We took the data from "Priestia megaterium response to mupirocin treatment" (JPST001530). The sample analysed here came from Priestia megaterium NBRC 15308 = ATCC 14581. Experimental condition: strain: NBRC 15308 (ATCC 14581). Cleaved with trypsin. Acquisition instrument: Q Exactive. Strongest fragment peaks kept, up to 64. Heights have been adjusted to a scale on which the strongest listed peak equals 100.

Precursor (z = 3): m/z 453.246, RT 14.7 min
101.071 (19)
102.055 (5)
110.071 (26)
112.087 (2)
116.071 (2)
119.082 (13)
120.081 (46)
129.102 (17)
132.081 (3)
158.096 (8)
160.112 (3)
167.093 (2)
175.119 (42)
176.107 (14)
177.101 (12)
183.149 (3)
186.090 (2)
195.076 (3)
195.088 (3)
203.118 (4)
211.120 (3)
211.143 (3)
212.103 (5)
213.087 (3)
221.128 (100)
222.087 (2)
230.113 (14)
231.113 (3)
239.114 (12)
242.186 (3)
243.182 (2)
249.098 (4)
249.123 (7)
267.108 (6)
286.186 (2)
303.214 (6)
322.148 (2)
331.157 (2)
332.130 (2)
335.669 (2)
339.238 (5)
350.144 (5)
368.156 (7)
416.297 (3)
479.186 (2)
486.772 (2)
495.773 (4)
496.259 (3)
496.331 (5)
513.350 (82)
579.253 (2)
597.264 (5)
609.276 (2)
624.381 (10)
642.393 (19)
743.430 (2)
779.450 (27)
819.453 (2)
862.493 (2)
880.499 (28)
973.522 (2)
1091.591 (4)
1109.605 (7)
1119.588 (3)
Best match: TFTQTHEPLKR, 0.99
Mods: none; Formula: C60H96N18O18; Matched intensity: 80%; Bonds covered: 8 of 10; Precursor neutral mass: 1356.716 Da
Interpreted peaks:
101.071 (19) "Imm-Q"
102.055 (5) "Imm-E"
110.071 (26) "Imm-H"
112.087 (2) "Imm-R-NH3"
116.071 (2) "none"
119.082 (13) "none"
120.081 (46) "Imm-F"
129.102 (17) "none"
132.081 (3) "none"
158.096 (8) "none"
160.112 (3) "none"
167.093 (2) "none"
175.119 (42) "y1"
176.107 (14) "none"
177.101 (12) "none"
183.149 (3) "internal PL-CO"
186.090 (2) "none"
195.076 (3) "none"
195.088 (3) "none"
203.118 (4) "none"
211.120 (3) "internal TH-CO"
211.143 (3) "internal PL"
212.103 (5) "internal TQ-H2O"
213.087 (3) "none"
221.128 (100) "a2"
222.087 (2) "none"
230.113 (14) "internal TQ"
231.113 (3) "b2-H2O"
239.114 (12) "internal TH"
242.186 (3) "internal LK"
243.182 (2) "none"
249.098 (4) "internal HE-H2O"
249.123 (7) "b2"
267.108 (6) "internal HE"
286.186 (2) "y2-NH3"
303.214 (6) "y2"
322.148 (2) "none"
331.157 (2) "none"
332.130 (2) "none"
335.669 (2) "none"
339.238 (5) "internal PLK"
350.144 (5) "internal THE-H2O"
368.156 (7) "internal THE"
416.297 (3) "y3"
479.186 (2) "none"
486.772 (2) "none"
495.773 (4) "y8-H2O++"
496.259 (3) "none"
496.331 (5) "none"
513.350 (82) "y4"
579.253 (2) "none"
597.264 (5) "none"
609.276 (2) "none"
624.381 (10) "y5-H2O"
642.393 (19) "y5"
743.430 (2) "none"
779.450 (27) "y6"
819.453 (2) "none"
862.493 (2) "y7-H2O"
880.499 (28) "y7"
973.522 (2) "none"
1091.591 (4) "y9-H2O"
1109.605 (7) "y9"
1119.588 (3) "none"